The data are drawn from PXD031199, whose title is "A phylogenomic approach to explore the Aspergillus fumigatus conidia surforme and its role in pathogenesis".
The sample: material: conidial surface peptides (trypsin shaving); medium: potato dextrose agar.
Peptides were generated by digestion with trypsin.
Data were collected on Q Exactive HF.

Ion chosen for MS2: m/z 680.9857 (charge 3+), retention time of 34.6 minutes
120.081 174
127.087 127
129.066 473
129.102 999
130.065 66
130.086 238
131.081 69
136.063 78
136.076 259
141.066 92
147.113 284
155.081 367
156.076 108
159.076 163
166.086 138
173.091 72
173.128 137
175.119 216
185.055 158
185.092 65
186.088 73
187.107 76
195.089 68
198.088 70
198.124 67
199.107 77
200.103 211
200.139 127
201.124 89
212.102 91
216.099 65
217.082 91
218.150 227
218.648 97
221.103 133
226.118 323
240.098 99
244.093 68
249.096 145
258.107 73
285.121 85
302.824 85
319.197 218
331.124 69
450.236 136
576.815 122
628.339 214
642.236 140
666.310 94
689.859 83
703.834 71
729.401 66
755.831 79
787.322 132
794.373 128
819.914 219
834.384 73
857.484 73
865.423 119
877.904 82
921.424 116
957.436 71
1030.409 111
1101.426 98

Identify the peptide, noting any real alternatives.
GAASSNFEQRAQGASEMTAK [very strong]

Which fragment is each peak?
immonium F = 120.081; b(2) = 129.066; y(1)-H2O = 129.102; y(1)-NH3 = 130.086; y(1) = 147.113; internal GAS-H2O = 198.088; b(3) = 200.103; y(2)-H2O = 200.139; y(2)-NH3 = 201.124; internal GAS = 216.099; y(2) = 218.150; y(3) = 319.197; y(4) = 450.236; y(6) = 666.310; y(13)++ = 703.834; y(8) = 794.373; y(15)++ = 834.384; y(16)++ = 877.904; y(17)++ = 921.424